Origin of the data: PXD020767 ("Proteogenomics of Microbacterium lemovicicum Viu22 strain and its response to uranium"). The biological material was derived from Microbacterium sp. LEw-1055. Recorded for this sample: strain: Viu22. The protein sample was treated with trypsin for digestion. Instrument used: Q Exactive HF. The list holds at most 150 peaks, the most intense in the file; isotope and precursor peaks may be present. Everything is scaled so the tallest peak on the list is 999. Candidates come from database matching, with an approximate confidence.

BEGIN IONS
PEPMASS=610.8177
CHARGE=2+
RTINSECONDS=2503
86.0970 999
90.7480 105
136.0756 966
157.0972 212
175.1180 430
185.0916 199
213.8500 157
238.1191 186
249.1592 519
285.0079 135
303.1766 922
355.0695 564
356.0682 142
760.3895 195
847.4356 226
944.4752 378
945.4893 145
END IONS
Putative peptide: IYPSAGTLDQR
Confidence: very strong, 99%
PTMs: none | Molecular formula: C53H85N15O18 | Calculated mass: 1219.6197 Da | Bond coverage: 4 of 10
Explained peaks: immonium L/I at 86.0970 | immonium Y at 136.0756 | y2 at 303.1766 | a2 at 249.1592 | y1 at 175.1180 | y9 at 944.4752 | int. PS-CO at 157.0972 | int. PS at 185.0916 | y7 at 760.3895